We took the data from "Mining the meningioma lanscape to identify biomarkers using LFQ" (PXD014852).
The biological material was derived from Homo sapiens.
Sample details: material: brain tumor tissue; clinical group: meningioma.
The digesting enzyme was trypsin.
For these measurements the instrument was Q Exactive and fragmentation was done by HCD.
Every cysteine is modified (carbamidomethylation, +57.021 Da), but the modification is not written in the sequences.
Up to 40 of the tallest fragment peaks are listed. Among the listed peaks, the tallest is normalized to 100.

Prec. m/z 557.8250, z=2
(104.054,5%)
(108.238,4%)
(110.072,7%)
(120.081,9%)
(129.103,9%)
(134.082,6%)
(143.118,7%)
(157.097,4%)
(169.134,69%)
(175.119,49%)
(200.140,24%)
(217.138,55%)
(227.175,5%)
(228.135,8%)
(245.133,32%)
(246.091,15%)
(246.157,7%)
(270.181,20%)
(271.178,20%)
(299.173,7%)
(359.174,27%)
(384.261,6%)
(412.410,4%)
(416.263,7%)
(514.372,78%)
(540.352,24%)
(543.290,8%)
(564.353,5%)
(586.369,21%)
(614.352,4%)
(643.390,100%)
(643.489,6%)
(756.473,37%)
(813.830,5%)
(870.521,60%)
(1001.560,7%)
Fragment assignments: {"y1 +R": 175.119, "y2 +A": 246.157, "y4 +AV": 416.263, "y6 +GL": 586.369, "y7 +G": 643.390, "y8 +L": 756.473, "y9 +N": 870.521, "y10 +M": 1001.560, "b2 +LM": 245.133, "b3 +N": 359.174, "a2": 217.138, "int NL-CO": 200.140, "int NL": 228.135, "int MN": 246.091, "int GGLA": 299.173, "immonium M": 104.054}
Possible peptides:
1. LMNLGGLAVAR, 0.99
Modifications: none | Share of listed intensity explained: 61% | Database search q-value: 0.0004 | Protein: Transgelin-2 (TAGLN2, P37802) | Taxon: Homo sapiens | Measured neutral mass: 1113.635 Da | Peptide ends: one end was not made by the enzyme